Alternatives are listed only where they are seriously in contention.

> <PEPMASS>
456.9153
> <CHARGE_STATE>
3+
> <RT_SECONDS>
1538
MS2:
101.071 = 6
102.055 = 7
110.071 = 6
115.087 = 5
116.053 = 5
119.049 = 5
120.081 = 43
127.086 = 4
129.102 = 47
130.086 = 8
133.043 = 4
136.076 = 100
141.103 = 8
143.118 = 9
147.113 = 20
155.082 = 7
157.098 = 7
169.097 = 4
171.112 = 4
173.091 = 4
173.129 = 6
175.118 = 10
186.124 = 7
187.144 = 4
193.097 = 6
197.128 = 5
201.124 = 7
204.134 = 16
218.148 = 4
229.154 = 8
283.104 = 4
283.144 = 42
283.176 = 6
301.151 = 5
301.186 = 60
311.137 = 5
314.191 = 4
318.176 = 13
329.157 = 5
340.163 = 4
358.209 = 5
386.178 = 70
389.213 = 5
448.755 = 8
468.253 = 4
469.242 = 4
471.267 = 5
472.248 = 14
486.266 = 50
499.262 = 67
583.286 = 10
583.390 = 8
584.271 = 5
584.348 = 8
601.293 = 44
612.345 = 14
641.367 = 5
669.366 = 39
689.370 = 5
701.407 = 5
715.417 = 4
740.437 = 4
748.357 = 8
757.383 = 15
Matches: {"(cam)-RGDIIGVEGNPGK": 0.35}
Neutral mass: 1367.724 Da
Marked peaks: 147.113 (y1), 204.134 (y2), 301.186 (y3), 472.248 (y5), 601.293 (y6), 301.151 (y6 2+), 757.383 (y8), 386.178 (b3), 499.262 (b4), 612.345 (b5), 669.366 (b6), 129.102 (y1-H2O), 130.086 (y1-NH3), 186.124 (y2-H2O), 283.176 (y3-H2O), 583.286 (y6-H2O), 584.271 (y6-NH3), 469.242 (b9-NH3 2+), 471.267 (a4), 584.348 (a5), 127.086 (int PG-CO), 143.118 (int IG-CO), 155.082 (int PG), 157.098 (int GV), 171.112 (int IG), 102.055 (imm E)

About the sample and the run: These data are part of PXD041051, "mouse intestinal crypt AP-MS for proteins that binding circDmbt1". Species: Mus musculus. Conditions of this sample: material: intestinal crypt protein extract; treatment: circDmbt1 RNA probe pull-down; extract: biotin RNA probe pull-down eluate. The sample was digested using trypsin. The peptide ions were fragmented by HCD; the mass spectrometer was Q Exactive.